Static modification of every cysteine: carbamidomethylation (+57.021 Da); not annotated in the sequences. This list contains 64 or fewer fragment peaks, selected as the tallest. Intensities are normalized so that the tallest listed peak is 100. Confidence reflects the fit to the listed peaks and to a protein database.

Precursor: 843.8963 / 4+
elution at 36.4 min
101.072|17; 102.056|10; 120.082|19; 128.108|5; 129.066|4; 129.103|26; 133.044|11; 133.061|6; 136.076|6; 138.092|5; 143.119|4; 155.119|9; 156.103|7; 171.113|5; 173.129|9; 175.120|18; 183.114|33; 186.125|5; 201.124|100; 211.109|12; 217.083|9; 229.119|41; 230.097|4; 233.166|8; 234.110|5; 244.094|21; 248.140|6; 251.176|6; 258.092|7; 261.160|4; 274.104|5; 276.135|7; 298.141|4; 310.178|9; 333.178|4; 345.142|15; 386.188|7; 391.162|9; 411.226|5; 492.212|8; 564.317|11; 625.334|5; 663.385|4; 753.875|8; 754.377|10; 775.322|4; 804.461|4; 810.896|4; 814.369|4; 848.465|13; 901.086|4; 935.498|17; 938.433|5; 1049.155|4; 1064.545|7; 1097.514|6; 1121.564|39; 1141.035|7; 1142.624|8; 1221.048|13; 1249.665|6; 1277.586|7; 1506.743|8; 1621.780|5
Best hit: EVVTDQFLCSGTGKDDNPCKGESGGAVFLER (very strong, 99%)
Molecular formula: C141H222N40O52S2
Matched intensity: 78%
Measured neutral mass: 3371.556 Da
Residues whose order the peaks leave open: E1-V2, V3-Q6, G11-D16, P18-C19, G24-A26, F28-E30
Interpreted peaks: 175.120 is y1+, 564.317 is y4+, 663.385 is y5+, 848.465 is y8+, 935.498 is y9+, 1064.545 is y10+, 1121.564 is y11+, 1249.665 is y12+, 625.334 is y12++, 1506.743 is y14+, 753.875 is y14++, 810.896 is y15++, 1097.514 is y21++, 1141.035 is y22++, 1221.048 is y23++, 814.369 is y23+++, 1277.586 is y24++, 901.086 is y25+++, 229.119 is b2+, 211.109 is b2-H2O+, 310.178 is b3-H2O+, 411.226 is b4-H2O+, 102.056 is a1+, 201.124 is a2+, 129.066 is int(GA), 143.119 is int(AV-CO), 171.113 is int(AV), 186.125 is int(GK), 217.083 is int(TD), 230.097 is int(PC-CO), 233.166 is int(FL-CO), 244.094 is int(DQ), 248.140 is int(QF-CO), 258.092 is int(PC), 261.160 is int(FL), 274.104 is int(GES), 276.135 is int(QF), 345.142 is int(TDQ), 386.188 is int(PCK), 391.162 is int(DQF), 492.212 is int(TDQF), 101.072 is imm. Q, 120.082 is imm. F, 133.044 is imm. C(cam), 754.377 is y14++ iso1

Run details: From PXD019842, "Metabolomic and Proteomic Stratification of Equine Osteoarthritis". The sample derives from Equus caballus. Sample conditions: material: synovial fluid; extract: native (no depletion). Enzyme used for proteolysis: trypsin. What were the spectra measured on? Q Exactive.